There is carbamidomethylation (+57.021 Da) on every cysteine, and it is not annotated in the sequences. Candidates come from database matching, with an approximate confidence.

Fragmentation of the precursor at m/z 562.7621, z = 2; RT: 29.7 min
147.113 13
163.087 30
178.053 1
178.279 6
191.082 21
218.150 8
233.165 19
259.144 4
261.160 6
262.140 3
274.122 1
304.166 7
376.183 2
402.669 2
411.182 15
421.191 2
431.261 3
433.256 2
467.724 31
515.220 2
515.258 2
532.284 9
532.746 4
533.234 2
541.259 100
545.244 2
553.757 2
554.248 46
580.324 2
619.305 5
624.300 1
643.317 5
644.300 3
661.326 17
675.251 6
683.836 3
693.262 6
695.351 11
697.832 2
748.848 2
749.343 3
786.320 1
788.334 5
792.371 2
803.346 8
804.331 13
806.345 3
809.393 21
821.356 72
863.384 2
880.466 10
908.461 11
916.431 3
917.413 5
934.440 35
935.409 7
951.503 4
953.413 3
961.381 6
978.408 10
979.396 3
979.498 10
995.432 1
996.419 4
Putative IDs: {"[Carbamyl]-FLCERNDK": "85%"}
PTMs: carbamylation on the N-terminus
Precursor mass error: +1.4 ppm
Bonds covered: 7 of 7
Stretches of unproven order: none
Explained peaks:
821.356  y6
554.248  prec-NH3++
934.440  y7
467.724  y7++
163.087  a1
191.082  b1
661.326  y5
411.182  y6++
147.113  y1
804.331  y6-NH3
978.408  b7
532.284  y4
803.346  y6-H2O
304.166  b2
961.381  b7-NH3
917.413  y7-NH3
643.317  y5-H2O
262.140  y2
644.300  y5-NH3
916.431  y7-H2O
749.343  b5
376.183  y3
863.384  b6
402.669  y6-NH3++
515.220  int(ERND)
515.258  y4-NH3
553.757  prec-H2O++
274.122  int(LC)

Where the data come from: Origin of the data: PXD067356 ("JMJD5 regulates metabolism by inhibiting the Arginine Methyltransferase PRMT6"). Species in the dataset: Homo sapiens and Mus musculus. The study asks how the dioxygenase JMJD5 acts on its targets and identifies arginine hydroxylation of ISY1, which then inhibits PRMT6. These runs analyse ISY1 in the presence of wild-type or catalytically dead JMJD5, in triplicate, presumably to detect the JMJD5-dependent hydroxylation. PAC digest on HILIC beads (KingFisher) with trypsin; nanoLC on 25 cm Aurora C18 column, 70 min gradient; Orbitrap Fusion Lumos, DIA mode (45 windows). Sample details: genotype: JMJD5 wild type. Proteolytic enzyme: trypsin. Run on Orbitrap Fusion Lumos, fragmented with HCD.